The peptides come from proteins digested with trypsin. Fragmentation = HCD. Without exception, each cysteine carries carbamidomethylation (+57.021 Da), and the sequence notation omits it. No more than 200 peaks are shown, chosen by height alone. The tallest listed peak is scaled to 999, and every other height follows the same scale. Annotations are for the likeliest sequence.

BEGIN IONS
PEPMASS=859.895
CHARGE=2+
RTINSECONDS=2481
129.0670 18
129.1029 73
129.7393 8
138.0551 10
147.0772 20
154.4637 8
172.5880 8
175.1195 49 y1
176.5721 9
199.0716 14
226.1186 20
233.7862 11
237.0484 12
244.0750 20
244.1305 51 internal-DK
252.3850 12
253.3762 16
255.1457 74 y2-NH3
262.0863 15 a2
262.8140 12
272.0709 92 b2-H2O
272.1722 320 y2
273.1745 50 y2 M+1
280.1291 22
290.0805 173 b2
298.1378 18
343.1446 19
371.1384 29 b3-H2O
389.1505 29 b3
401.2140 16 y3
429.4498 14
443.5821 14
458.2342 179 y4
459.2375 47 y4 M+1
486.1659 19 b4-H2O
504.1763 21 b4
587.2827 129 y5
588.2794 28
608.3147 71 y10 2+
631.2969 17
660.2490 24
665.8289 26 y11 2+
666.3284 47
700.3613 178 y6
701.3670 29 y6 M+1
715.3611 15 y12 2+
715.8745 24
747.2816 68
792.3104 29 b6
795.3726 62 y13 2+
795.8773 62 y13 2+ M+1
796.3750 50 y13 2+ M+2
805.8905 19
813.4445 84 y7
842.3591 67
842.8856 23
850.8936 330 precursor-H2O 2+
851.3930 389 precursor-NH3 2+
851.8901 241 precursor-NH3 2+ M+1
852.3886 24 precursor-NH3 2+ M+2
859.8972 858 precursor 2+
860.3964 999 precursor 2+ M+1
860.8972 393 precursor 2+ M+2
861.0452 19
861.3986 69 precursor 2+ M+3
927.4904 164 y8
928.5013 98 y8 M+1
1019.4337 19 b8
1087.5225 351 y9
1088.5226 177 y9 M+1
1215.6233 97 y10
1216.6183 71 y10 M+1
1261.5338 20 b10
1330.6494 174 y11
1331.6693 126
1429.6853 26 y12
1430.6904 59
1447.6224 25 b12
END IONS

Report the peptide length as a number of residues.
Residues: 14.

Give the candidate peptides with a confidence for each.
ECVDKCNLLEGEPR
Est. probability: 99%

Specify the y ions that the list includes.
y1, y2, y3, y4, y5, y6, y7, y8, y9, y10, y11, y12 and y13.

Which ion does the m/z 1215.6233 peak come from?
For m/z 1215.6233, the assignment is y10: the last 10 residues (KCNLLEGEPR), charge 1+.

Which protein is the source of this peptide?
Epidermal growth factor receptor (EGFR, P00533), residues 534 to 547.

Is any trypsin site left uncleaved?
1; cleavage was missed after K5.